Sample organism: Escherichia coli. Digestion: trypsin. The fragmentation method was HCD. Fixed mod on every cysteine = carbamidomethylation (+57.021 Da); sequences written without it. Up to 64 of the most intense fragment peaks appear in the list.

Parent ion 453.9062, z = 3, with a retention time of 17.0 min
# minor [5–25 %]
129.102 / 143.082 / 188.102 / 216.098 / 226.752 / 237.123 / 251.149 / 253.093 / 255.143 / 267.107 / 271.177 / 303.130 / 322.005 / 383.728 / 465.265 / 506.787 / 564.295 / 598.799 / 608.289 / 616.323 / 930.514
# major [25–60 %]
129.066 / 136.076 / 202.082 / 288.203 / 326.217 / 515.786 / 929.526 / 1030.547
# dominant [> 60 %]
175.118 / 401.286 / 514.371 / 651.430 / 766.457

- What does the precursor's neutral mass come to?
  1358.697 Da, from (m/z − 1.00728) × 3.

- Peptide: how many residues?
  It contains 12 residues.

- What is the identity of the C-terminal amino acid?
  R (arginine).

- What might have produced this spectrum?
  GASNTYDHLIIR
Match confidence: 0.99

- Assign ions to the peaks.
  b2 (129.066), immonium Y (136.076), y1 (175.118), a3 (188.102), internal SN (202.082), b3 (216.098), internal HL (251.149), internal DH (253.093), y2-NH3 (271.177), y2 (288.203), internal SNT (303.130), y5++ (326.217), y6++ (383.728), y3 (401.286), y7++ (465.265), y8-H2O++ (506.787), y4 (514.371), y8++ (515.786), y9-NH3++ (564.295), y10++ (616.323), y5 (651.430), y6 (766.457), y7 (929.526)

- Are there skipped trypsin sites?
  It has none.

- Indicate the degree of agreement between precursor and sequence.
  The deviation from the calculated m/z of 453.9054 is +1.8 ppm.

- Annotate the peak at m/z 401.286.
  For m/z 401.286, the assignment is y3: the last 3 residues (IIR), charge 1+.

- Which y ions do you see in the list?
  y1, y2, y3, y4, y5, y6, y7, y8 and y10.